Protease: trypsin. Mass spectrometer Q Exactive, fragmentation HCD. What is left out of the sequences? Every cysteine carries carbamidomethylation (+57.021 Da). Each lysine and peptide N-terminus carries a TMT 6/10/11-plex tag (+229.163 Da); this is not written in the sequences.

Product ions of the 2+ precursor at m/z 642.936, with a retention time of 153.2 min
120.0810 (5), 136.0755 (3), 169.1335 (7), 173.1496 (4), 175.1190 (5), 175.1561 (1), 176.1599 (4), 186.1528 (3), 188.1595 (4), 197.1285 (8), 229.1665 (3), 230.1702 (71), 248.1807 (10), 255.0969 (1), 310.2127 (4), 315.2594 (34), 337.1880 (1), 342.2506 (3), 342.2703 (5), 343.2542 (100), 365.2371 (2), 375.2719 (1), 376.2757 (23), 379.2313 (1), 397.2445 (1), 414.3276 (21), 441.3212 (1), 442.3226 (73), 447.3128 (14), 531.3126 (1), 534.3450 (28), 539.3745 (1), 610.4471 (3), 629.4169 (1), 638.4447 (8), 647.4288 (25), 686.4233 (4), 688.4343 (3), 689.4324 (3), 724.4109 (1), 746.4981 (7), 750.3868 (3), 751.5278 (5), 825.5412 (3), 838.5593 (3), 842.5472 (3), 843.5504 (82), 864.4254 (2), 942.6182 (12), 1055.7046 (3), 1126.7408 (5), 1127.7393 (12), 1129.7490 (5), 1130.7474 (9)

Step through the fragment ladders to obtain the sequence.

The precursor at m/z 642.936, charge 2+, has a neutral mass of 1283.857 Da.

y ions in order from the C-terminus, measured from water plus a proton (19.018):
y1 376.2757: +357.2579 = K(+229.16)
y2 447.3128: +71.0371 = A
y3 534.3450: +87.0322 = S
y4 647.4288: +113.0838 = L/I
y5 746.4981: +99.0693 = V
y6 843.5504: +97.0523 = P
y7 942.6182: +99.0678 = V
Mass difference, last y ion to MH+: 342.25 = L/I with the terminal +229.16

Take a proton (1.007) as the start and read the b series from the N-terminus:
b1 343.2542: +342.2469 = L/I with the terminal +229.16
b2 442.3226: +99.0684 = V
b3 539.3745: +97.0519 = P
b4 638.4447: +99.0702 = V
b5 751.5278: +113.0831 = L/I
b6 838.5593: +87.0315 = S
What is left from the last b ion to MH+ less water: 428.29 = a gap consistent with A + K(+229.16)

The peptide matched here is LVPVLSAK; its mass is calculated as 1283.858 Da. These steps cannot tell L from I.

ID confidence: high
Identified fragments:
376.2757	y1
447.3128	y2
534.3450	y3
647.4288	y4
746.4981	y5
843.5504	y6
942.6182	y7
343.2542	b1
442.3226	b2
539.3745	b3
638.4447	b4
751.5278	b5
838.5593	b6
629.4169	y4-H2O
365.2371	y5-NH3 2+
825.5412	y6-H2O
315.2594	a1
414.3276	a2
610.4471	a4
169.1335	int. VP-CO
197.1285	int. VP
310.2127	int. PVL
397.2445	int. PVLS
230.1702	intact tag